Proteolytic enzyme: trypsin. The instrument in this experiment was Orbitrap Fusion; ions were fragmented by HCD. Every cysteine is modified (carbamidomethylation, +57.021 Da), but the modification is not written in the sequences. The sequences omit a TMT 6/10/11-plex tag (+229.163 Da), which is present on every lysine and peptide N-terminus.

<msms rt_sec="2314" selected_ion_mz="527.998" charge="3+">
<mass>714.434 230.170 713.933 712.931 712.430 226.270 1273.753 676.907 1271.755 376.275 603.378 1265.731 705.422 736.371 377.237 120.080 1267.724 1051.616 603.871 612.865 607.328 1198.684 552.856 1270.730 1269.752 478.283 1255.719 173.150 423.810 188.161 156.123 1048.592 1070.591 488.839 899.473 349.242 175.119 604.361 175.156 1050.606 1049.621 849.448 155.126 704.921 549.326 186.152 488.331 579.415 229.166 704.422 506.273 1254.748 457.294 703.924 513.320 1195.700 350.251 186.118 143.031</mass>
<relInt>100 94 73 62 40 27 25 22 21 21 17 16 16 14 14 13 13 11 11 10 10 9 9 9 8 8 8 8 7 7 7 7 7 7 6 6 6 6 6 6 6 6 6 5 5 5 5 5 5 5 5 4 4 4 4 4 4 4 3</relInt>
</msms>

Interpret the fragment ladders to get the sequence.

The neutral mass calculated from the precursor m/z 527.998 and charge 3+ is 1580.972 Da.

b series read N-terminus first; origin at a proton (1.007):
b1 377.237: +376.230 = F with the terminal +229.16
b2 478.283: +101.046 = T
b3 607.328: +129.045 = E
b4 736.371: +129.043 = E
b5 849.448: +113.077 = L/I
The whole peptide (MH+ - H2O) lies 714.52 above the last b ion, matching maybe K(+229.16) + K(+229.16)

Result: FTEEL[714.52 Da], incomplete where a mass is shown. L = Leu or Ile.

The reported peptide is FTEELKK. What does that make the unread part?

K(tmt)K(tmt) weighs 714.516, for the gap of 714.52.
The whole peptide comes to 1580.975 Da, against 1580.972 measured.

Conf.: secure, 99%
Identified fragments:
| m/z | ion |
|---|---|
| 120.080 | immonium F |
| 230.170 | cleaved tag |
| 349.242 | a1+ |
| 376.275 | y1+ |
| 377.237 | b1+ |
| 423.810 | y3++ |
| 478.283 | b2+ |
| 488.331 | y4++ |
| 552.856 | y5++ |
| 603.378 | y6++ |
| 607.328 | b3+ |
| 736.371 | b4+ |
| 849.448 | b5+ |